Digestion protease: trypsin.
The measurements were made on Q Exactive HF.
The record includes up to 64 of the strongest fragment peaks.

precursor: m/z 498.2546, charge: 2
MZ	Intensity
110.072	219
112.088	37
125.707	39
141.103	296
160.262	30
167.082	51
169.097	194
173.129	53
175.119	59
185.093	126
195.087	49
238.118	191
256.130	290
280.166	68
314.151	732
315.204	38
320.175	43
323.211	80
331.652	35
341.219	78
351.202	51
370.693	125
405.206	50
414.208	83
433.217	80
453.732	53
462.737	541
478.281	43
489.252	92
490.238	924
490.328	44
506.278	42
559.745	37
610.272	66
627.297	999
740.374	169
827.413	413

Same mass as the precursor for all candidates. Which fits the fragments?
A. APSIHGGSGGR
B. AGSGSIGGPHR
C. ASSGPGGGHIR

Best fit: A
Ion types: b and y; matched: 13 for A, 2 for B and 2 for C.

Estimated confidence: 99%
Ion assignments: [(627.297, "y(7)"), (490.238, "y(6)"), (314.151, "y(7)^2+"), (462.737, "y(10)^2+"), (827.413, "y(9)"), (141.103, "a(2)"), (256.130, "b(3)"), (110.072, "Imm-H"), (169.097, "b(2)"), (238.118, "b(3)-18"), (740.374, "y(8)"), (185.093, "internal PS"), (370.693, "y(8)^2+"), (489.252, "prec-18^2+"), (414.208, "y(9)^2+"), (433.217, "y(5)"), (610.272, "y(7)-17"), (175.119, "y(1)"), (453.732, "y(10)-18^2+"), (351.202, "b(4)-18"), (167.082, "internal PS-18"), (405.206, "y(9)-18^2+"), (195.087, "internal HG"), (478.281, "a(5)"), (506.278, "b(5)"), (112.088, "Imm-R-17")]